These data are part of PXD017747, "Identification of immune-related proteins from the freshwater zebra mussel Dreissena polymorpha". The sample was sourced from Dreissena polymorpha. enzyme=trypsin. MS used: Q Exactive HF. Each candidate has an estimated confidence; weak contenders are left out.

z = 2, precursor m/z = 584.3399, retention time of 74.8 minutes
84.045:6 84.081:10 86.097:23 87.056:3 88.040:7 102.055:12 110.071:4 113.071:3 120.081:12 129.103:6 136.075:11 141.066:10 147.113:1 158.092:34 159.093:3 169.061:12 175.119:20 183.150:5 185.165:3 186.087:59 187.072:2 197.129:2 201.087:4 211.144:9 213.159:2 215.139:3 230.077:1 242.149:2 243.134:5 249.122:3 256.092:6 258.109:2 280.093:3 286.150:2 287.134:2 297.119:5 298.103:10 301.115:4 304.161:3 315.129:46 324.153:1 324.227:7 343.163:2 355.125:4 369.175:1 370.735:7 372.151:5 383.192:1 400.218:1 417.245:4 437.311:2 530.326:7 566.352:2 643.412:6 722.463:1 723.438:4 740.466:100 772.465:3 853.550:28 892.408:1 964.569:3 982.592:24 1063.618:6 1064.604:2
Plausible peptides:
1. NAELPLLLER (confident)
Modifications: none
Molecular formula: C52H90N14O16
Calculated monoisotopic mass: 1166.6659 Da
Cleavages seen: 8 of 9
Protein: Nicotinamide phosphoribosyltransferase (DPMN_130006, A0A9D4H6T9)
Position in protein: 472-481
Measured neutral mass: 1166.665 Da
What each peak is: 84.045 [immonium E-H2O], 86.097 [immonium L/I], 87.056 [a1+], 102.055 [immonium E], 158.092 [a2+], 169.061 [b2-NH3+], 175.119 [y1+], 183.150 [internal LP-CO], 186.087 [b2+], 201.087 [internal AE], 211.144 [internal LP], 215.139 [internal EL-CO], 243.134 [internal EL], 286.150 [y2-H2O+], 287.134 [a3+], 297.119 [b3-H2O+], 298.103 [b3-NH3+], 304.161 [y2+], 315.129 [b3+], 324.227 [internal LPL], 370.735 [y6++], 400.218 [y3-NH3+], 417.245 [y3+], 437.311 [internal LPLL], 530.326 [y4+], 566.352 [internal PLLLE], 643.412 [y5+], 723.438 [y6-NH3+], 740.466 [y6+], 853.550 [y7+], 982.592 [y8+]